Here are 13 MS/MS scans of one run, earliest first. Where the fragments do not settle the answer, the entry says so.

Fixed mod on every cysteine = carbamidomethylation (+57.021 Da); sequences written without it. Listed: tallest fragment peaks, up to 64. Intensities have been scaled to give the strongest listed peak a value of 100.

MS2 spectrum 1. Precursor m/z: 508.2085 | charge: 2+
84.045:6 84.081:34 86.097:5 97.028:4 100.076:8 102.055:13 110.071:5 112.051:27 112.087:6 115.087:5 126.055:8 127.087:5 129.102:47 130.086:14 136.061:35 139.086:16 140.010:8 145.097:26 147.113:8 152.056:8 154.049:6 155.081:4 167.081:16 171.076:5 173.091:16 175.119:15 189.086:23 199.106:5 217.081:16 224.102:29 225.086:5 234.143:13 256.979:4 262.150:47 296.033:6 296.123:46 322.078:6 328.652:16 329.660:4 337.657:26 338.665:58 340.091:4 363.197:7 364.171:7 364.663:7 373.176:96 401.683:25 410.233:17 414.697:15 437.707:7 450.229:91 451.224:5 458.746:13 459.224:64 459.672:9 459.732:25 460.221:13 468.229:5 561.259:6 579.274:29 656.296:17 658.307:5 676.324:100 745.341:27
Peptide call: ATS[+79.9663]PESTSR [near certain, 99%]
Interpreted peaks:
676.32  y6
373.18  y7-H3PO4++
450.23  y4
338.67  y6++
262.15  y2
579.27  y5
745.34  y7-H3PO4
145.10  a2
189.09  int(ST)
173.09  b2
217.08  int(ES)
175.12  y1
102.06  E immonium
363.20  y3
561.26  y5-H2O
112.09  R-NH3 immonium
84.05  E-H2O immonium
322.08  b3-H2O
171.08  int(ST-H2O)
340.09  b3
329.66  y6-H2O++
155.08  b2-H2O

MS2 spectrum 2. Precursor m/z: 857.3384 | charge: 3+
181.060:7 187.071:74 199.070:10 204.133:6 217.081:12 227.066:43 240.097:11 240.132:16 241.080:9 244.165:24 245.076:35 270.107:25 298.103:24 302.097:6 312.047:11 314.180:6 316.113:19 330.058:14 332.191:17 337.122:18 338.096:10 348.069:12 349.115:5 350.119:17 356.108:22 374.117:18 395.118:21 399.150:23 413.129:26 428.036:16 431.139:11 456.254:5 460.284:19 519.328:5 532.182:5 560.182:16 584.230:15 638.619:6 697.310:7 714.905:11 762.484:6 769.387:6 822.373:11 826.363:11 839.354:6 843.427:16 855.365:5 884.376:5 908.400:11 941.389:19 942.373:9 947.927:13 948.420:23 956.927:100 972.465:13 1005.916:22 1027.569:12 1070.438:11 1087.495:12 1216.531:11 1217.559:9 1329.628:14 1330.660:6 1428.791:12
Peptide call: EDEGEPGDEGQLEDEGS[+79.9663]QEKQGK [near certain, 99%]
Interpreted peaks:
956.93  y18-H3PO4++
187.07  int(EG)
227.07  b2-H2O
245.08  b2
413.13  b4-H2O
270.11  int(PGD)
298.10  int(EGE-H2O)
399.15  int(EPGD)
356.11  b3-H2O
1005.92  y18++
460.28  y4
941.39  y8
316.11  int(EGE)
374.12  b3
332.19  y3
843.43  y8-H3PO4
560.18  b5
584.23  y10-H2O++
1329.63  y12-H3PO4
972.47  y9-H3PO4
217.08  a2
1087.50  y10-H3PO4
431.14  b4
1070.44  y9
822.37  y15-H3PO4++
908.40  y17-H3PO4++
1216.53  y11-H3PO4
302.10  int(DEG)
204.13  y2
314.18  y3-H2O
532.18  a5
884.38  y7

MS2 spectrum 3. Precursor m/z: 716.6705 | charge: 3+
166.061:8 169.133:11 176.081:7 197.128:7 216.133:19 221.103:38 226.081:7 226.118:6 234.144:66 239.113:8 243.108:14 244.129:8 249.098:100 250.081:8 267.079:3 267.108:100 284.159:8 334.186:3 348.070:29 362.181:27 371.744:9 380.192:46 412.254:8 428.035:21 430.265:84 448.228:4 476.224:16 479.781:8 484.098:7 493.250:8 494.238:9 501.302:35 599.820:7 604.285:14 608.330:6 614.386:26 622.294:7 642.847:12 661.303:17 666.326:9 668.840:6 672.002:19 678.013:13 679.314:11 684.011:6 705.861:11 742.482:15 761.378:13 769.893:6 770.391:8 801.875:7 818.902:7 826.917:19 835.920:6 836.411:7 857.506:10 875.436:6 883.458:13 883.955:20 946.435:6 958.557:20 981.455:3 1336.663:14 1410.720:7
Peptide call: EHLNQGSS[+79.9663]QETDKLAPVSK [very likely, 85%] or EHLNQGS[+79.9663]SQETDKLAPVSK [long shot, 15%]
Interpreted peaks for the leading candidate:
249.10  b2-H2O
267.11  b2
430.27  y4
234.14  y2
380.19  b3
501.30  y5
362.18  b3-H2O
614.39  y6
958.56  y9
216.13  y2-H2O
661.30  b6-H2O
476.22  b4-H2O
742.48  y7
604.29  b5-H2O
243.11  int(NQ)
642.85  y12-H3PO4++
679.31  b6
169.13  int(PV-CO)
857.51  y8
494.24  b4
371.74  y7++
493.25  int(HLNQ)
284.16  int(PVS)
239.11  a2
244.13  int(DK)
412.25  y4-H2O
479.78  y9++
197.13  int(PV)
599.82  y11-NH3++
622.29  b5
835.92  y16-H3PO4++
684.01  parent-H3PO4+++
608.33  y11++

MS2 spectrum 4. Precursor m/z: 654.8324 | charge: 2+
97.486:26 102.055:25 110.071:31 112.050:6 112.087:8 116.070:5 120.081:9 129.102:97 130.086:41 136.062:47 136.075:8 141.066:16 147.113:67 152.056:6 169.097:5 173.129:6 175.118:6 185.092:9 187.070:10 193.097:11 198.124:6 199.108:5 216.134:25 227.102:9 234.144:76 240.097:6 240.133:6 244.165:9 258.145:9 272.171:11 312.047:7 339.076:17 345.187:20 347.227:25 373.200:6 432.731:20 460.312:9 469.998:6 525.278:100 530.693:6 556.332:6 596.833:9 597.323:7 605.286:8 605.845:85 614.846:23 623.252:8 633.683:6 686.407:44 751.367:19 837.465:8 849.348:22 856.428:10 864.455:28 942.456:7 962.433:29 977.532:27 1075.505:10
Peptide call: RSTPT[+79.9663]PELISK [very likely, 95%]
Interpreted peaks:
525.28  b5-H3PO4
129.10  y1-H2O
605.85  parent-H3PO4++
234.14  y2
147.11  y1
686.41  y6
130.09  y1-NH3
962.43  b8
864.46  b8-H3PO4
977.53  b9-H3PO4
102.06  E immonium
347.23  y3
216.13  y2-H2O
849.35  b7
345.19  b3
432.73  b8-H3PO4++
751.37  b7-H3PO4
227.10  int(PE)
460.31  y4
112.09  R-NH3 immonium
623.25  b5
199.11  int(TP)

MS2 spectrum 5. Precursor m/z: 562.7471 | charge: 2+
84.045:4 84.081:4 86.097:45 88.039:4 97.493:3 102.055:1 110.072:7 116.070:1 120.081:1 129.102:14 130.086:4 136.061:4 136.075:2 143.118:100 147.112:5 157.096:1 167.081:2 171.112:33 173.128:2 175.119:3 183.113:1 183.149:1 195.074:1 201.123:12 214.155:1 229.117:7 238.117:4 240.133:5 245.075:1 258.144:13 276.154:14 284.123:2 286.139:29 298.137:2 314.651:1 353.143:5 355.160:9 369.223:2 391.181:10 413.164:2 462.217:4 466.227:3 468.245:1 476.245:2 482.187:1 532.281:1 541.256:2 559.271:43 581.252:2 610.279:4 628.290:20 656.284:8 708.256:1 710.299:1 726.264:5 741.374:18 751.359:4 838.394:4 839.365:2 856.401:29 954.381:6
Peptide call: GIDEGPES[+79.9663]LK [very likely, 90%]
Interpreted peaks:
143.12  a2
86.10  L/I immonium
171.11  b2
856.40  y8-H3PO4
286.14  b3
741.37  y7-H3PO4
129.10  y1-H2O
258.14  a3
201.12  int(ID-CO)
229.12  int(ID)
954.38  y8
147.11  y1
130.09  y1-NH3
84.08  K-NH3 immonium
88.04  D immonium
84.05  E-H2O immonium
413.16  int(EGPE)
284.12  int(EGP)
839.37  y7
245.08  int(DE)
710.30  y6
102.06  E immonium

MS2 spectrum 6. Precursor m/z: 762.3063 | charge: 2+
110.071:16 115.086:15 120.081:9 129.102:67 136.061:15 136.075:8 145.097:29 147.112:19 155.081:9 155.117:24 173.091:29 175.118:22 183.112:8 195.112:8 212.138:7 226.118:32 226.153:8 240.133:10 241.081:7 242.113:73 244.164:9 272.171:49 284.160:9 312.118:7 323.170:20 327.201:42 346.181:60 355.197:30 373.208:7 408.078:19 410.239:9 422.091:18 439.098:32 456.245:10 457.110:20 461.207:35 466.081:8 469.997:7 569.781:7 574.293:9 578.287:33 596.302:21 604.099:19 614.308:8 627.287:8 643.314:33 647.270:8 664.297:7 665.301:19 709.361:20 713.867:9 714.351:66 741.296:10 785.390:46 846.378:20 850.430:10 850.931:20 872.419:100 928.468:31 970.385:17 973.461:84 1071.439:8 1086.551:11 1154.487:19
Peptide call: TAS[+79.9663]LTSAAS[+79.9663]IDGNR [very likely, 85%]
Interpreted peaks:
872.42  y9-H3PO4
973.46  y10-H3PO4
242.11  b3-H3PO4
714.35  y7-H3PO4
346.18  y3
785.39  y8-H3PO4
461.21  y4
643.31  y6-H3PO4
355.20  b4-H3PO4
173.09  b2
145.10  a2
175.12  y1
970.39  y9
1086.55  y11-H3PO4
741.30  y6
456.25  b5-H3PO4
574.29  y5
155.08  b2-H2O
1071.44  y10
614.31  b7-H3PO4
373.21  int(LTSA)

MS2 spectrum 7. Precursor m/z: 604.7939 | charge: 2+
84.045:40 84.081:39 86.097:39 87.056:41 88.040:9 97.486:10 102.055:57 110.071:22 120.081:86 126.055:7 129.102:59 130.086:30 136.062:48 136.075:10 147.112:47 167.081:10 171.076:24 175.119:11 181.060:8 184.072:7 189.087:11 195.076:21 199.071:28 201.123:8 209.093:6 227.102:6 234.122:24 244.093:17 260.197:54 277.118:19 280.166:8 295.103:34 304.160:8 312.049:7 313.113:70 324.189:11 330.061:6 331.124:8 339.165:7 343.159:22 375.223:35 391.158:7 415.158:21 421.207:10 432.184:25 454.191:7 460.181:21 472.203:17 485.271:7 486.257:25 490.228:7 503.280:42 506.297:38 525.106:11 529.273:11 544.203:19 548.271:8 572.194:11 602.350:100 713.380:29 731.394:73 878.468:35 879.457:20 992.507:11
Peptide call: ESNFEVQDIK [near certain, 99%]
Interpreted peaks:
602.35  y5
120.08  F immonium
731.39  y6
313.11  b3-H2O
129.10  y1-H2O
102.06  a1
260.20  y2
147.11  y1
503.28  y4
87.06  N immonium
84.05  E-H2O immonium
86.10  L/I immonium
84.08  K-NH3 immonium
375.22  y3
878.47  y7
130.09  y1-NH3
713.38  y6-H2O
199.07  b2-H2O
486.26  y4-NH3
343.16  int(VQD)
460.18  b4-H2O
277.12  int(FE)
244.09  int(QD)
472.20  int(EVQD)
992.51  y8
189.09  a2
88.04  D immonium
331.12  b3
485.27  y4-H2O
391.16  int(NFE)
490.23  int(NFEV)

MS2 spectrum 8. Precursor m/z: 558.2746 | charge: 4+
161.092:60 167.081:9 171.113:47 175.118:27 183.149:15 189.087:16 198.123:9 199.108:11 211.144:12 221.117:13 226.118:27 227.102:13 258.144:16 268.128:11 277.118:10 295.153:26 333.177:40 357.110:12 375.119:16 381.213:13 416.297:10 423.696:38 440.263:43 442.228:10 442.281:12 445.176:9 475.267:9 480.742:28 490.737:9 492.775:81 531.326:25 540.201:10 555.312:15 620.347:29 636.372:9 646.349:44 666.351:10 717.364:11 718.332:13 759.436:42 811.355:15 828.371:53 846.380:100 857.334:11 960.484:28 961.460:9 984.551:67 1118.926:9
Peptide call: TSPLKDNPS[+79.9663]PEPQLDDIKR [likely, 70%] or TS[+79.9663]PLKDNPSPEPQLDDIKR [long shot, 15%]
Interpreted peaks for the leading candidate:
492.78  y8++
984.55  y8
161.09  a2
646.35  y5
759.44  y6
175.12  y1
531.33  y4
189.09  b2
258.14  a3
381.21  b4-H2O
268.13  b3-H2O
416.30  y3

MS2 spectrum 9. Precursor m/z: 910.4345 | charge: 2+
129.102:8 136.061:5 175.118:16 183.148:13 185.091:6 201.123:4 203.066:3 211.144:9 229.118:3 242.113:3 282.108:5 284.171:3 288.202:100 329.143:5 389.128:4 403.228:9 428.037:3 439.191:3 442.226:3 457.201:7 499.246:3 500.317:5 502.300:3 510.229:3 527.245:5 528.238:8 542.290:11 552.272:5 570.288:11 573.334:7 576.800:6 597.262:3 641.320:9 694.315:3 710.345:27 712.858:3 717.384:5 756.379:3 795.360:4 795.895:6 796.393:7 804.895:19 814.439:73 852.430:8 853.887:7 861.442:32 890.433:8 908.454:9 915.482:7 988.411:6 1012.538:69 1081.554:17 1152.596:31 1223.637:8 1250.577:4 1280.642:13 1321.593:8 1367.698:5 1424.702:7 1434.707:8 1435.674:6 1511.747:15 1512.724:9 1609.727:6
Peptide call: LPSGSGAAS[+79.9663]PTPGSAVDIR [near certain, 99%]
Interpreted peaks:
288.20  y2
814.44  y8
1012.54  y10
861.44  parent-H3PO4++
1152.60  y12-H3PO4
710.35  b9-H3PO4
804.90  y18-H3PO4++
1081.55  y11-H3PO4
175.12  y1
1511.75  y17-H3PO4
1280.64  y14-H3PO4
183.15  a2
542.29  a7
570.29  b7
641.32  b8
403.23  y3
908.45  b11-H3PO4
211.14  b2
1223.64  y13-H3PO4
1434.71  b17-H3PO4
1321.59  y13
915.48  y9
457.20  int(PSGSGA)
573.33  y5
853.89  y18++
1424.70  y16-H3PO4
988.41  b11-H2O
1609.73  y17
576.80  y12-H3PO4++
185.09  int(PS)
329.14  int(PSGS)
552.27  b7-H2O
527.25  int(PGSAVD)
1367.70  y15-H3PO4
717.38  y7
1250.58  y12
201.12  int(DI-CO)
756.38  y17-H3PO4++
229.12  int(DI)
242.11  int(PSG)
712.86  y16-H3PO4++
502.30  y4
442.23  b5
499.25  b6

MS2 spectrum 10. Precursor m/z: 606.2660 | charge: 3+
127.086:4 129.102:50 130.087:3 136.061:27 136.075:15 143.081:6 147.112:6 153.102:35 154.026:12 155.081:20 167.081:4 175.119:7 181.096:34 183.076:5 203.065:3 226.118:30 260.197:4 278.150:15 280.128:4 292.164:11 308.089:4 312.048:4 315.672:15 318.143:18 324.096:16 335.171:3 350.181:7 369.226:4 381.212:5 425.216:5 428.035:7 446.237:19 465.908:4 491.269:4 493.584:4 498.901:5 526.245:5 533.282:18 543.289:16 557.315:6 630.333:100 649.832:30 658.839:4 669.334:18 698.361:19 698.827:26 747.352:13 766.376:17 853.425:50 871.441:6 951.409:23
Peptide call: AAT[+79.9663]PPGYKPGS[+79.9663]PPNFR [near certain, 99%]
Interpreted peaks:
630.33  y5
853.43  y8-H3PO4
649.83  y12-H3PO4++
226.12  b3-H3PO4
698.83  y12++
951.41  y8
155.08  int(PG)
446.24  int(PGYK)
698.36  y13-H3PO4++
533.28  y4
318.14  int(PGY)
543.29  int(PPGYK)
324.10  b3
136.08  Y immonium
315.67  y5++
747.35  y13++
292.16  int(YK)
350.18  y6-H3PO4++
175.12  y1
143.08  b2
127.09  int(PG-CO)
491.27  y9-H3PO4++

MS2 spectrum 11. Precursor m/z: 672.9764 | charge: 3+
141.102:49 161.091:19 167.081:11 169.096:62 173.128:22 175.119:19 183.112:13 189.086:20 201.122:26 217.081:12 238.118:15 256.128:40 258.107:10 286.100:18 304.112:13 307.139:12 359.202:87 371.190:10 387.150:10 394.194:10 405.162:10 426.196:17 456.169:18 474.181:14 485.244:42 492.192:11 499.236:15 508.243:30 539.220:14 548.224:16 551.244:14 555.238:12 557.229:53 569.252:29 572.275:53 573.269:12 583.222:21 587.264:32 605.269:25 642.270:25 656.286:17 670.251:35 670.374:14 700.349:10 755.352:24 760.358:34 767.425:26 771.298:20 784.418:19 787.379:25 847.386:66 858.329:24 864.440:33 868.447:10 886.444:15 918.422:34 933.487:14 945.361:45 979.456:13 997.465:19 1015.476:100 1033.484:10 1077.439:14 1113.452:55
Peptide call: TSSESIISVPASSTSGS[+79.9663]PSR [near certain, 99%]
Interpreted peaks:
1015.48  y11-H3PO4
359.20  y3
847.39  y9-H3PO4
169.10  int(PA)
1113.45  y11
557.23  y11++
572.28  y6-H3PO4
141.10  int(PA-CO)
945.36  y9
485.24  y5-H3PO4
256.13  int(PAS)
670.25  y6
918.42  y10-H3PO4
760.36  y8-H3PO4
587.26  b6-H2O
508.24  y11-H3PO4++
201.12  int(SI)
787.38  b8-H2O
605.27  b6
858.33  y8
173.13  int(SI-CO)
583.22  y5
771.30  y7
189.09  b2
161.09  a2
175.12  y1
286.10  int(SSE-H2O)
548.22  y11-H2O++
238.12  int(PAS-H2O)
886.44  b9-H2O
474.18  b5-H2O
183.11  int(SI-H2O)
304.11  int(SSE)
217.08  int(SE)
492.19  b5
258.11  b3-H2O
700.35  b7-H2O
387.15  b4-H2O
405.16  b4

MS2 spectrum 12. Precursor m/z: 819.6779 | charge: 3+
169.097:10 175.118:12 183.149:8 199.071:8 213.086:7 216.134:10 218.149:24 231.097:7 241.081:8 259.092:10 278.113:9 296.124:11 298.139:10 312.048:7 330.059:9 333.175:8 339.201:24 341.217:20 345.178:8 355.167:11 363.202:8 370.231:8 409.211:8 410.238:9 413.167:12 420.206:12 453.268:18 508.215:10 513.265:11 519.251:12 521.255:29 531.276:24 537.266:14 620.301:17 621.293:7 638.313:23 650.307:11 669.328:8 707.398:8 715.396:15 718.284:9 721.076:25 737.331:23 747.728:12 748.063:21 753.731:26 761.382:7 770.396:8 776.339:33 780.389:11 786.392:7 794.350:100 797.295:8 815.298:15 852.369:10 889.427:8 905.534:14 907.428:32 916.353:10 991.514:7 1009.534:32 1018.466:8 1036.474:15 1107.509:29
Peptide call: ES[+79.9663]PLQTPAEDGSEELGSETSDAK [likely, 75%] or ESPLQT[+79.9663]PAEDGSEELGSETSDAK [long shot, 15%] or ESPLQTPAEDGS[+79.9663]EELGSETSDAK [long shot, 10%]
Interpreted peaks for the leading candidate:
794.35  y8
776.34  y8-H2O
907.43  y9
521.26  y5
339.20  int(PLQ)
218.15  y2
737.33  y7
638.31  b6-H3PO4
1036.47  y10
537.27  b5-H3PO4
413.17  int(PAED)
420.21  y4
296.12  b3-H3PO4
852.37  y17-H2O++
169.10  int(PA)
298.14  int(PAE)
259.09  int(EE)
718.28  b6-H2O
889.43  y9-H2O
333.18  y3
1018.47  y10-H2O
241.08  int(EE-H2O)
409.21  b4-H3PO4
199.07  b2-H3PO4
213.09  int(ET-H2O)
231.10  int(ET)

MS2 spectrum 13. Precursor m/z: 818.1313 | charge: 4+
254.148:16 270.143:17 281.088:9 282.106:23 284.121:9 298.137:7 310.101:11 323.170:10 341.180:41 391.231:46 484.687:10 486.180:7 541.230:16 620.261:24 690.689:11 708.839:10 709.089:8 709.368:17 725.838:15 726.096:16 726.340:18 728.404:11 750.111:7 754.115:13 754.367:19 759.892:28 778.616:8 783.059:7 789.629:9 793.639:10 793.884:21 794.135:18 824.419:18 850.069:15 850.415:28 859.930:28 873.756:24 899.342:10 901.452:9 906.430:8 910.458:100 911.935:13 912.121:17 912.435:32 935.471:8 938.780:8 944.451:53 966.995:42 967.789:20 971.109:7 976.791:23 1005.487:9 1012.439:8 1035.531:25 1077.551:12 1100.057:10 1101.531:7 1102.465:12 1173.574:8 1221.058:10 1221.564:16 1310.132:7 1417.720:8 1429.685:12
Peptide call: ASLS[+79.9663]PDASDFEHITAETPSRPLSSTSNPFK [likely, 70%] or AS[+79.9663]LSPDASDFEHITAETPSRPLSSTSNPFK [long shot, 25%]
Interpreted peaks for the leading candidate:
910.46  y17++
944.45  y26+++
391.23  y3
967.00  y18++
341.18  b4-H3PO4
859.93  y16++
759.89  y14++
1035.53  y19++
873.76  y24+++
620.26  b12-H3PO4++
793.88  parent-H3PO4++++ isotope
794.14  parent-H3PO4++++ 2nd isotope
824.42  y15++
709.37  y13++
254.15  b3-H2O
850.07  y23+++
1102.47  b11-H3PO4
1077.55  y10
690.69  y19+++
793.64  parent-H3PO4++++
1100.06  y20++
901.45  y17-H2O++
284.12  int(PDA)
281.09  int(LS[+79.9663])
1173.57  y21++
1417.72  y13
486.18  int(PDASD)
1310.13  y24++

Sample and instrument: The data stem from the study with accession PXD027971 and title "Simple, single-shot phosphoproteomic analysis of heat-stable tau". The study covers Macaca mulatta and Rattus norvegicus. Conditions of this sample: material: dorsolateral prefrontal cortex; time: 7 years of age; age group: young; extract: heat-stable fraction, TiO2 phosphopeptide enrichment. Proteins were proteolysed with trypsin. The mass spectrometer was Q Exactive.